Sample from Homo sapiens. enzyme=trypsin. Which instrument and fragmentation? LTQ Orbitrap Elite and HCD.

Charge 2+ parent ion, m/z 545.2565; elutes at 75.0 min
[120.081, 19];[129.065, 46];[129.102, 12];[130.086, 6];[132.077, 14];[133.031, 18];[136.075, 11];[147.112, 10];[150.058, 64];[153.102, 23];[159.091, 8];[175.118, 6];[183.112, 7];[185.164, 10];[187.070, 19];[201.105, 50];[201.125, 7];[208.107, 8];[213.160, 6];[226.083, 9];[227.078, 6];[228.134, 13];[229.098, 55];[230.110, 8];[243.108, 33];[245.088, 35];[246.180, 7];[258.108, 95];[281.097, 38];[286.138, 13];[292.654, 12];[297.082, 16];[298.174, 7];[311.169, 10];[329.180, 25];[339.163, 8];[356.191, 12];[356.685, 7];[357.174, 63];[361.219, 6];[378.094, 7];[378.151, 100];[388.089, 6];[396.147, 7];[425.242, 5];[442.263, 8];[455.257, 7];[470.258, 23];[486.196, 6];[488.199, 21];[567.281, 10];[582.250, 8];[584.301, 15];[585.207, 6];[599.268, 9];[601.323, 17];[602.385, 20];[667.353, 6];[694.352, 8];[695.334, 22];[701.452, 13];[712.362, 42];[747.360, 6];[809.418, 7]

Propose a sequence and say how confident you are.
#1 AGEVINQPMM	almost certain, 99%

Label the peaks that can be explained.
mz,ion
129.065,b_2
150.058,y_1
185.164,internal VI-CO
187.070,internal GE
201.105,internal PM-CO
213.160,internal VI
228.134,internal IN
229.098,internal PM
230.110,a_3
243.108,internal NQ
258.108,b_3
281.097,y_2
286.138,internal GEV
329.180,a_4
339.163,b_4-H2O
356.191,internal INQ
357.174,b_4
378.151,y_3
442.263,a_5
455.257,internal VINQ
470.258,b_5
488.199,y_4-H2O
567.281,b_6-NH3
584.301,b_6
694.352,b_7-H2O
695.334,b_7-NH3
712.362,b_7
809.418,b_8

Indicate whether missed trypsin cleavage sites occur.
Missed sites: 0.